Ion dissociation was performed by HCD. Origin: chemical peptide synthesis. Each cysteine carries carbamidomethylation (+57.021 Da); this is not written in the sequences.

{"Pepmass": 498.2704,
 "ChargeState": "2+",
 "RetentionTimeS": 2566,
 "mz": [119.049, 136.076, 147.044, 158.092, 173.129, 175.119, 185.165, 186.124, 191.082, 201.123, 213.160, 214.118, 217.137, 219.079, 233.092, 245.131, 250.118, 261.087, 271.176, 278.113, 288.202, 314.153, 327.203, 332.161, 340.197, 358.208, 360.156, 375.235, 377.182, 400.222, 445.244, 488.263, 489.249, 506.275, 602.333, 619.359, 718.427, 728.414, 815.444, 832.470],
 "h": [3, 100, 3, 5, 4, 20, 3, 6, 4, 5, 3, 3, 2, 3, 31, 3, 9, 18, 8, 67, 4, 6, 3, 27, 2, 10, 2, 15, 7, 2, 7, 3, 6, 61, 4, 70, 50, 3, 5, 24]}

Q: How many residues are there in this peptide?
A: Residue count: 8.

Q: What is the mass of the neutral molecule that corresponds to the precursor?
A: 994.526 Da, from (m/z − 1.00728) × 2.

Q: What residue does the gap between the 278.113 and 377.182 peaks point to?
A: Spacing 99.069 -> valine (V), residue mass 99.068.

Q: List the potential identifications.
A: YNVLMSLR, probability 0.99

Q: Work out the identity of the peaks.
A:
136.076 imm. Y
158.092 y1-NH3+
173.129 int. SL-CO
175.119 y1+
185.165 int. VL-CO
186.124 int. NV-CO
201.123 int. SL
213.160 int. VL
214.118 int. NV
219.079 int. MS
245.131 y4-NH3++
250.118 a2+
261.087 b2-NH3+
271.176 y2-NH3+
278.113 b2+
288.202 y2+
314.153 int. LMS-H2O
327.203 int. NVL
332.161 int. LMS
358.208 y3-NH3+
360.156 b3-NH3+
375.235 y3+
377.182 b3+
445.244 int. LMSL
488.263 y4-H2O+
489.249 y4-NH3+
506.275 y4+
602.333 y5-NH3+
619.359 y5+
718.427 y6+
815.444 y7-NH3+
832.470 y7+

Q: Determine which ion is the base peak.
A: At m/z 136.076: imm. Y, corresponding to the immonium ion of tyrosine.